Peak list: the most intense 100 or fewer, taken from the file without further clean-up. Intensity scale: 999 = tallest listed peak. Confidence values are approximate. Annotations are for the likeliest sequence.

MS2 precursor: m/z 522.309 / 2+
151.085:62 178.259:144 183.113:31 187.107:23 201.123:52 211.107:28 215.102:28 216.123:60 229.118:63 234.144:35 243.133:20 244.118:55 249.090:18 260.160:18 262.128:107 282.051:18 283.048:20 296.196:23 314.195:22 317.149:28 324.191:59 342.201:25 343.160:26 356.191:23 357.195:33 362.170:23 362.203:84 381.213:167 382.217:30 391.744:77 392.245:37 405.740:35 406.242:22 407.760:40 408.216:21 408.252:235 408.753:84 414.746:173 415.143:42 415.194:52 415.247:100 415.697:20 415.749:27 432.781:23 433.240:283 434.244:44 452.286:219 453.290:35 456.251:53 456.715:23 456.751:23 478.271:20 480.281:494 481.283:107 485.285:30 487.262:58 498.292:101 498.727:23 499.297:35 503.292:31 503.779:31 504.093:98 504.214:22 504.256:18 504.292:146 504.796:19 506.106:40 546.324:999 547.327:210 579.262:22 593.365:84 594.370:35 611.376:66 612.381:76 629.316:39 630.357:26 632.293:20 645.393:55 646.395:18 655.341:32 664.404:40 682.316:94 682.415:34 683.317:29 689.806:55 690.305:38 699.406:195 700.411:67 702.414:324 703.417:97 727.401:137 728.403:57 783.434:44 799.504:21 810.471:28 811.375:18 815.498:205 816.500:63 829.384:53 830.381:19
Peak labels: [(234.144, "y2+ +SK"), (362.203, "y3+ +Q"), (433.240, "y4+ +A"), (546.324, "y5+ +L"), (645.393, "y6+ +V"), (702.414, "y7+ +G"), (815.498, "y8+ +I"), (408.252, "y8++"), (229.118, "b2+ +EV"), (342.201, "b3+ +I"), (498.292, "b5+ +GV"), (611.376, "b6+ +L"), (682.415, "b7+ +A"), (810.471, "b8+ +Q"), (314.195, "y6-H2O++"), (211.107, "b2-H2O+"), (324.191, "b3-H2O+"), (381.213, "b4-H2O+"), (480.281, "b5-H2O+"), (593.365, "b6-H2O+"), (664.404, "b7-H2O+"), (201.123, "a2+"), (382.217, "b4-H2O+ 13C"), (408.753, "y8++ 13C"), (434.244, "y4+ 13C"), (481.283, "b5-H2O+ 13C"), (499.297, "b5+ 13C"), (547.327, "y5+ 13C"), (594.370, "b6-H2O+ 13C"), (646.395, "y6+ 13C"), (703.417, "y7+ 13C"), (816.500, "y8+ 13C")]
Shortlist:
  EVIGVLAQSK	0.99
Chemical formula: C46H82N12O15
Calculated monoisotopic mass: 1042.6023 Da
Matched intensity: 56%
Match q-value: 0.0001
Protein match: Protein furry homolog-like (FRYL, O94915)
Position in protein: 182-191
Probable co-eluting peptide: NEVAQLKQL/2 at m/z 521.80, with y2+ 260.160, b3+ 343.160, b6+ 655.341, b7+ 783.434, y7+ 799.504

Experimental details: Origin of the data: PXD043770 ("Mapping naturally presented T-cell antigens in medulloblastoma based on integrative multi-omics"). Origin (species): Homo sapiens. Note that the peptides were measured with no protease digestion. Spectra were recorded on Orbitrap Fusion Lumos using CID fragmentation.